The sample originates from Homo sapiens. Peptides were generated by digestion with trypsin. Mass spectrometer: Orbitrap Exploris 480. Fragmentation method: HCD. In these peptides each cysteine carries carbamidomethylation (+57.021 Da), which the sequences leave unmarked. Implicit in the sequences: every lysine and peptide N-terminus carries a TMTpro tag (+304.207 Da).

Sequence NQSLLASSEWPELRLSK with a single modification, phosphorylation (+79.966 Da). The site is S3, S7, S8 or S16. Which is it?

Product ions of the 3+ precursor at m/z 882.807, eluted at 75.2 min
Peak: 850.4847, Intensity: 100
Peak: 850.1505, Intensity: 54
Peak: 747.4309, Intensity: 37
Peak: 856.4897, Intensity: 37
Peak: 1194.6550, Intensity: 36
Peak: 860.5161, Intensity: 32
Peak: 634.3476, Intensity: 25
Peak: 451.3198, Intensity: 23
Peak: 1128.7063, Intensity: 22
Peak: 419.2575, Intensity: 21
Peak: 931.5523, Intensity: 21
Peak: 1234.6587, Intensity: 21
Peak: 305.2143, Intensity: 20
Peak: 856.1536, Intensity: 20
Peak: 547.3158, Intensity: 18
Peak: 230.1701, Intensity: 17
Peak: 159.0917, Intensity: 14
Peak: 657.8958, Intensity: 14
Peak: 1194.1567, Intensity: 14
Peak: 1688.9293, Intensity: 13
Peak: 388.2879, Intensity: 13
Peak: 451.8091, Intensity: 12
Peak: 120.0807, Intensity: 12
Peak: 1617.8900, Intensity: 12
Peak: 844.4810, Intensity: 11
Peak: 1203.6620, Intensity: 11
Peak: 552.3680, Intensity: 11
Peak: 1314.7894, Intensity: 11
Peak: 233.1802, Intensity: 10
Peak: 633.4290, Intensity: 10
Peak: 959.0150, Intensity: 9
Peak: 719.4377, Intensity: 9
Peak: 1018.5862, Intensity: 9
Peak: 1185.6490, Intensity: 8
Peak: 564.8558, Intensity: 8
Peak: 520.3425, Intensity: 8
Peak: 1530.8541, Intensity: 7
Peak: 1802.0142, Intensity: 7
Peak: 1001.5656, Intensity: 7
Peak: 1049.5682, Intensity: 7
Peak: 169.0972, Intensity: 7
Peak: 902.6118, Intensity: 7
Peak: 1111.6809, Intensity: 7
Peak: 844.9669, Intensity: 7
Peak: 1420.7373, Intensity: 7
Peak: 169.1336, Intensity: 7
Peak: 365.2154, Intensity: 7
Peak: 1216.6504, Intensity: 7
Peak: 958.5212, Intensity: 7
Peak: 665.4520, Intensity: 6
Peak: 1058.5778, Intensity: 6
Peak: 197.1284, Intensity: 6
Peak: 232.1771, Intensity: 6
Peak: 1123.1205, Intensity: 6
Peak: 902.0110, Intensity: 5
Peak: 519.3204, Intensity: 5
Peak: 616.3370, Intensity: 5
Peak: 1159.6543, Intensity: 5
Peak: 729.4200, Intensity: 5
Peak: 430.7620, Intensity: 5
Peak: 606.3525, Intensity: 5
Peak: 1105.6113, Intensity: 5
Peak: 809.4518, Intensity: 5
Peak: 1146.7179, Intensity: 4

The evidence from b14²⁺ at 958.5212, b9 at 1234.6587 and b10 at 1420.7373 fits S16 and not S8. Putting the modification on S16 matches b7 at 1018.5862, b9 at 1234.6587 and b10 at 1420.7373; putting it on S7 does not. The modification must be on S16, not on S3, to fit b3 at 634.3476, b4 at 747.4309 and b5 at 860.5161. The modification lies on S16, hence NQSLLASSEWPELRLS[Phospho]K.

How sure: 0.99
Labelled peaks: 159.0917 immonium W | 305.2143 cleaved tag | 419.2575 b1 | 451.3198 y1 | 451.8091 y5-H3PO4²⁺ | 519.3204 a2 | 520.3425 y2-H3PO4 | 547.3158 b2 | 564.8558 y7-H3PO4²⁺ | 606.3525 a3 | 616.3370 b3-H2O | 633.4290 y3-H3PO4 | 634.3476 b3 | 657.8958 y8-H3PO4²⁺ | 719.4377 a4 | 729.4200 b4-H2O | 747.4309 b4 | 809.4518 y11-H3PO4²⁺ | 844.9669 y12-H3PO4²⁺ | 850.1505 prec-H3PO4³⁺ | 850.4847 prec-H3PO4³⁺ M+1 | 860.5161 b5 | 902.6118 y5-H3PO4 | 931.5523 b6 | 958.5212 b14²⁺ | 959.0150 b14²⁺ M+1 | 1001.5656 b7-NH3 | 1018.5862 b7 | 1049.5682 b16-H3PO4²⁺ | 1105.6113 b8 | 1128.7063 y7-H3PO4 | 1216.6504 b9-H2O | 1234.6587 b9 | 1314.7894 y8-H3PO4 | 1420.7373 b10 | 1530.8541 y10-H3PO4 | 1617.8900 y11-H3PO4 | 1688.9293 y12-H3PO4 | 1802.0142 y13-H3PO4